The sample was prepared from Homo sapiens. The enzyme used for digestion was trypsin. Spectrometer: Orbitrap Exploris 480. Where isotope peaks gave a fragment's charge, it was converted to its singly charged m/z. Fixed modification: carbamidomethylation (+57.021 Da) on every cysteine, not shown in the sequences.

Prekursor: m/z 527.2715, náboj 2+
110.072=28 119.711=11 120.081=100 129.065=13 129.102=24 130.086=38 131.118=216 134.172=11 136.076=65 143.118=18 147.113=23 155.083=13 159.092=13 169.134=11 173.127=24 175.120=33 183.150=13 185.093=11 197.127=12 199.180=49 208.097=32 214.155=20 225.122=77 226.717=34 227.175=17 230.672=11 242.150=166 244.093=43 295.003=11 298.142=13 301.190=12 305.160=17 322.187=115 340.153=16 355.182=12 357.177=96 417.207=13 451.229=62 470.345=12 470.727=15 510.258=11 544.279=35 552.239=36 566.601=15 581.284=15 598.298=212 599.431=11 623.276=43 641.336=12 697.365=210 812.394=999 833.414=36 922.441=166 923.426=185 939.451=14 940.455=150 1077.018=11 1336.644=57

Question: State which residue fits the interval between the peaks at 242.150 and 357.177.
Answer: The difference is 115.027, which corresponds to aspartate (D), residue mass 115.027.

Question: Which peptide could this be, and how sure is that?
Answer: LQDVFEFR (99%)

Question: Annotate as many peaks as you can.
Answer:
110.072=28[none] 119.711=11[none] 120.081=100[Imm-F] 129.065=13[none] 129.102=24[none] 130.086=38[none] 131.118=216[none] 134.172=11[none] 136.076=65[none] 143.118=18[none] 147.113=23[none] 155.083=13[none] 159.092=13[none] 169.134=11[none] 173.127=24[none] 175.120=33[y1] 183.150=13[none] 185.093=11[none] 197.127=12[none] 199.180=49[none] 208.097=32[none] 214.155=20[a2] 225.122=77[b2-NH3] 226.717=34[none] 227.175=17[none] 230.672=11[none] 242.150=166[b2] 244.093=43[internal QD] 295.003=11[none] 298.142=13[none] 301.190=12[none] 305.160=17[y2-NH3] 322.187=115[y2] 340.153=16[b3-NH3] 355.182=12[none] 357.177=96[b3] 417.207=13[none] 451.229=62[y3] 470.345=12[none] 470.727=15[y7²⁺] 510.258=11[none] 544.279=35[none] 552.239=36[none] 566.601=15[none] 581.284=15[none] 598.298=212[y4] 599.431=11[none] 623.276=43[none] 641.336=12[none] 697.365=210[y5] 812.394=999[y6] 833.414=36[none] 922.441=166[y7-H2O] 923.426=185[y7-NH3] 939.451=14[none] 940.455=150[y7] 1077.018=11[none] 1336.644=57[none]

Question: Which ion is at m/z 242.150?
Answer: m/z 242.150, ion b2, the first 2 residues (LQ), charge 1+.

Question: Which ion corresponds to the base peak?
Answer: Ion: y6. m/z: 812.394. Corresponds to the last 6 residues (DVFEFR), charge 1+.

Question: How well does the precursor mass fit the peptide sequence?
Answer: Calculation gives m/z 527.2718, hence an error of -0.6 ppm.

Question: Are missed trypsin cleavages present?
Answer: No.